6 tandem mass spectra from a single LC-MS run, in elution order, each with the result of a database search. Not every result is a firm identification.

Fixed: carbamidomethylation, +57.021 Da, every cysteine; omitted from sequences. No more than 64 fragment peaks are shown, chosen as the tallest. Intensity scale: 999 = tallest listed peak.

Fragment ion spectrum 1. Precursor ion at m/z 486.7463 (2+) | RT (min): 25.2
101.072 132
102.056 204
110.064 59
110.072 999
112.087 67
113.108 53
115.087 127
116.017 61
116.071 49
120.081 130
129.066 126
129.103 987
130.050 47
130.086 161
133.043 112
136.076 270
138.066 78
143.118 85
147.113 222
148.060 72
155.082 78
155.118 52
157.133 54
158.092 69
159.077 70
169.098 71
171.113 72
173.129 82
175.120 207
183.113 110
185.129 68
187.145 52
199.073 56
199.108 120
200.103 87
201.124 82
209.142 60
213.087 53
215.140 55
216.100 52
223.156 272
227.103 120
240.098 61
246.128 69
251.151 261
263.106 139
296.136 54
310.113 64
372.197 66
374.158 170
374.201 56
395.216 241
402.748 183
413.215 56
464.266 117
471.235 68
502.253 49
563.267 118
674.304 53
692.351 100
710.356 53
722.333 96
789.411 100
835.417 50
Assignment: HLGYKPEE
Est. probability: 0.60
Next best: none of these (prob. 0.40)
Annotated peaks:
imm(E): 102.056
imm(H): 110.072
y1-H2O+: 130.050
imm(Y): 136.076
y1+: 148.060
a2+: 223.156
b2+: 251.151
y3+: 374.158
b7++: 413.215
b4+: 471.235
y4+: 502.253
y6+: 722.333
y7+: 835.417

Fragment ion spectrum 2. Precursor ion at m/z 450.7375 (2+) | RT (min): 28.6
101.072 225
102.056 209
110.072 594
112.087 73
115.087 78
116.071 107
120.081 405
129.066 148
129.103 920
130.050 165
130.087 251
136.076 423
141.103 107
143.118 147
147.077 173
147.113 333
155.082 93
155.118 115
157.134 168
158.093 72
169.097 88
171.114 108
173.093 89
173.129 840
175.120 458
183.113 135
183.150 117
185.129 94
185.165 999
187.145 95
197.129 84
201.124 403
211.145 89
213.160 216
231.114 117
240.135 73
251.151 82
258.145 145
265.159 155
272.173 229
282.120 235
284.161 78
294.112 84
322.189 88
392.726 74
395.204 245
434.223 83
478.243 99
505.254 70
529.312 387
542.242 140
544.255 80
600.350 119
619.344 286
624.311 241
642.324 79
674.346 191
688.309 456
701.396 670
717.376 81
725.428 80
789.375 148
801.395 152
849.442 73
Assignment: VLSGHLM(ox)Q
Est. probability: 0.75
Next best: none of these (prob. 0.25)
Annotated peaks:
imm(Q): 101.072
imm(H): 110.072
y1-H2O+: 129.066
y1-NH3+: 130.050
y1+: 147.077
a2+: 185.165
b2+: 213.160
LSG-H2O internal: 240.135
LSG internal: 258.145
SGH internal: 282.120
y2+: 294.112
LSGH internal: 395.204
y4+: 544.255
y6-CH4SO+: 624.311
y6+: 688.309
y7+: 801.395

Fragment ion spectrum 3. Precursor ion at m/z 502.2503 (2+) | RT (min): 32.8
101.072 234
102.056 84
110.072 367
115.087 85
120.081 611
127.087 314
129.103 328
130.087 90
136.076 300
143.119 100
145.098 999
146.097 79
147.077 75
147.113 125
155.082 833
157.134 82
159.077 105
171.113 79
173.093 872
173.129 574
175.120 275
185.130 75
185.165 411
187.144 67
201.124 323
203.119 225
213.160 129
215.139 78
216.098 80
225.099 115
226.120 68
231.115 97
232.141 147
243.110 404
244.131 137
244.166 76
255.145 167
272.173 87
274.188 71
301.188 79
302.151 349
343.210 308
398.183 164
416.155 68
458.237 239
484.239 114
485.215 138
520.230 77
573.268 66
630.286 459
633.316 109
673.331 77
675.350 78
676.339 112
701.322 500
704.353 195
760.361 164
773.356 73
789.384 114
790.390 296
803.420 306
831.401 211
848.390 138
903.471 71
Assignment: TAASGIPYHS
Est. probability: 0.70
Next best: none of these (prob. 0.30)
Annotated peaks:
imm(H): 110.072
imm(Y): 136.076
a2+: 145.098
b2-H2O+: 155.082
b2+: 173.093
ASG internal: 216.098
y2-H2O+: 225.099
b3-H2O+: 226.120
y2+: 243.110
b3+: 244.131
PYH internal: 398.183
y4-H2O+: 485.215
y6+: 673.331
y7+: 760.361
y8+: 831.401

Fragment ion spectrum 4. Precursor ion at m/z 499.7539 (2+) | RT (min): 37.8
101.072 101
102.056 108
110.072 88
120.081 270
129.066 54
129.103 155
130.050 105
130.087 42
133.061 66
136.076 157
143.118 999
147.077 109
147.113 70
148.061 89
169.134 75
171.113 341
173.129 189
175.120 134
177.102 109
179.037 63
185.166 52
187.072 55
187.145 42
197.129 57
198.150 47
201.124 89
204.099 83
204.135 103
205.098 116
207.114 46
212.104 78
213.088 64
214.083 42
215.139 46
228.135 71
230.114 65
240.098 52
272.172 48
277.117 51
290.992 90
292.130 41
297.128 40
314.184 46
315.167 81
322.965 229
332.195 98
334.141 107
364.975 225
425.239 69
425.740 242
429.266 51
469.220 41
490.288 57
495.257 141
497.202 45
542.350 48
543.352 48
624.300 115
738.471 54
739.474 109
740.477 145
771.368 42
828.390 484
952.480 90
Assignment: AVGFEYQGK
Est. probability: 0.99
Elemental formula: C46H67N11O14 | Error: +6.4 ppm
Annotated peaks:
imm(Q): 101.072
imm(E): 102.056
imm(F): 120.081
y1-H2O+: 129.103
y1-NH3+: 130.087
imm(Y): 136.076
a2+: 143.118
y1+: 147.113
b2+: 171.113
GF-CO internal: 177.102
y2+: 204.135
GF internal: 205.098
b3+: 228.135
FE internal: 277.117
YQ internal: 292.130
y3-H2O+: 314.184
y3-NH3+: 315.167
y3+: 332.195
GFE internal: 334.141
y4+: 495.257
GFEY internal: 497.202
y5+: 624.300
y6+: 771.368
y7+: 828.390

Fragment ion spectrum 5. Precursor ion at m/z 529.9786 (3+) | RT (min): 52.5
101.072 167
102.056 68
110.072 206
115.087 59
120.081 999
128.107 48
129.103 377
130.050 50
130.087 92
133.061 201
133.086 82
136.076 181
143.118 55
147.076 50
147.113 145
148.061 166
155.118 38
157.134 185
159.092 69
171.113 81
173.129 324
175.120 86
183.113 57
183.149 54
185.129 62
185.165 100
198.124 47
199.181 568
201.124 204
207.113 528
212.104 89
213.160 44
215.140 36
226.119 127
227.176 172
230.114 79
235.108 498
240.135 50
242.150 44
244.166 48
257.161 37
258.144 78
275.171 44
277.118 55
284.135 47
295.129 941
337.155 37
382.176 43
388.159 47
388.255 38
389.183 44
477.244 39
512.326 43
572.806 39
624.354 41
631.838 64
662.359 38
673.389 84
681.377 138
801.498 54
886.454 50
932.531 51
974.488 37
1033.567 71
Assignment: LIVTQTMKGLDIQK
Est. probability: 0.99
Elemental formula: C70H126N18O21S | Error: +4.7 ppm
Annotated peaks:
imm(Q): 101.072
y1-H2O+: 129.103
y1-NH3+: 130.087
y1+: 147.113
a2+: 199.181
b2+: 227.176
y2-H2O+: 257.161
y2-NH3+: 258.144
y2+: 275.171
y3+: 388.255
y10-NH3++: 572.806
y11++: 631.838
y6+: 673.389
y12++: 681.377
y8+: 932.531
y9+: 1033.567

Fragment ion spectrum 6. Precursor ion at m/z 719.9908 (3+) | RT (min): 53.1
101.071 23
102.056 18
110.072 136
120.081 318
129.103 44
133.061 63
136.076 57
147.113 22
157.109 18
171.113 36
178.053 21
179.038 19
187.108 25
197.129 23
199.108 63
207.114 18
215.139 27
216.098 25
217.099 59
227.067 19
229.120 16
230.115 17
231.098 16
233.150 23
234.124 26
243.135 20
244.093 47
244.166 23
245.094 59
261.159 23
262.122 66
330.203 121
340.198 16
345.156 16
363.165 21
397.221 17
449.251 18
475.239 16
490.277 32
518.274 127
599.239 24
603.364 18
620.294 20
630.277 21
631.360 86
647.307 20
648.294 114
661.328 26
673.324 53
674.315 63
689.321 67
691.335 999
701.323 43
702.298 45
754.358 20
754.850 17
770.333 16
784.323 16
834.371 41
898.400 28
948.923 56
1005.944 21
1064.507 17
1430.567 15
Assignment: FNTQCTRPDCTFYHPTI
Est. probability: 0.90
Elemental formula: C94H136N26O29S2 | Error: +4.5 ppm
Annotated peaks:
imm(Q): 101.071
imm(H): 110.072
imm(F): 120.081
imm(Y): 136.076
y2-H2O+: 215.139
y2+: 233.150
a2+: 234.124
b2-NH3+: 245.094
b2+: 262.122
y3+: 330.203
b3-H2O+: 345.156
b3+: 363.165
y4-H2O+: 449.251
y12++: 754.358
y13++: 834.371
y14++: 898.400
y15++: 948.923
y16++: 1005.944

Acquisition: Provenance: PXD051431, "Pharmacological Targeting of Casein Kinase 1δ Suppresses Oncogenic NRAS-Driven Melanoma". The sample derives from Homo sapiens. FLAG-S tandem affinity purification (anti-FLAG gel, 3xFLAG elution, S-protein agarose), on-bead reduction, alkylation, trypsin digestion, C18 desalting; EASY-nLC 1200 with Orbitrap mass spectrometer, MaxQuant search against human UniProt. Sample details: strain: SK-MEL-103; material: cells; treatment: bait: empty vector (FLAG-S); extract: tandem affinity purification (anti-FLAG then S-protein). Proteins were digested with trypsin. The instrument was Q Exactive, and the fragmentation method was HCD.